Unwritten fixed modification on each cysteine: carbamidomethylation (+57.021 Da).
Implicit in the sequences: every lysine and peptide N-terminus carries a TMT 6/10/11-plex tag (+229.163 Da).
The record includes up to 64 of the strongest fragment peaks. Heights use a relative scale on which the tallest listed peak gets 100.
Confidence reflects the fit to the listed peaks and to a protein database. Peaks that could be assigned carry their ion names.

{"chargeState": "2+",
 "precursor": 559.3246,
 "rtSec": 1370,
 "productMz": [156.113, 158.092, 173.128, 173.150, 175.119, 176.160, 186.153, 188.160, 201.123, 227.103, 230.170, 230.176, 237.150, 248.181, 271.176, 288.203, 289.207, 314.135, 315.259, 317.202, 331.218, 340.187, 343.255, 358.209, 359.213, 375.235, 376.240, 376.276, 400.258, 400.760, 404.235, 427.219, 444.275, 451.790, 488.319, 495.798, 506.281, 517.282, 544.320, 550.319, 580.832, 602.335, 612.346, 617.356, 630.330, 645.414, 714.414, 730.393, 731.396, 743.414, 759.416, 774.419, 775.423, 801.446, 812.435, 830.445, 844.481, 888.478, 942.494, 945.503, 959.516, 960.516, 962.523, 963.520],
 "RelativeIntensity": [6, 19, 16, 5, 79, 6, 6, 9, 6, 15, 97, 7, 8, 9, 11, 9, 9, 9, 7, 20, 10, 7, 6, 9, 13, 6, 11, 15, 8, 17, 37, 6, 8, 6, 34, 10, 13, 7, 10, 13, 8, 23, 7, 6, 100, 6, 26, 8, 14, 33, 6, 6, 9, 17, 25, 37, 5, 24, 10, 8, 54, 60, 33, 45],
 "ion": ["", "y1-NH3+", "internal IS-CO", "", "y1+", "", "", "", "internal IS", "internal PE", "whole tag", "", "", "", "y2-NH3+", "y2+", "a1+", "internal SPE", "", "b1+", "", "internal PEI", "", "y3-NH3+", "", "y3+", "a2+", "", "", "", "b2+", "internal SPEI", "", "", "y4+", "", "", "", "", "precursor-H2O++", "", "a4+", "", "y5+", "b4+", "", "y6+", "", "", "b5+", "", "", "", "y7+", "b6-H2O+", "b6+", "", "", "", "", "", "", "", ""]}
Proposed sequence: SSPEISLR
Match probability: 99%
Modifications: only the fixed ones
Molecular formula: C45[13C]4H85N12[15N]O16
Theoretical neutral mass: 1116.6342 Da
Backbone bonds with an ion: 7 of 7
Protein: Similar to CG31653-PA, isoform CRA_a (Bltp3b, A6IFS5)
Protein positions: 1249-1256
Residues the ladder does not order: none

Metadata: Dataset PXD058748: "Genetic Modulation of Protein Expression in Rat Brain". The sample was prepared from Rattus norvegicus. The sample: material: whole brain. Peptides were generated by digestion with trypsin. Spectra were acquired by HCD fragmentation; the instrument was Orbitrap Fusion.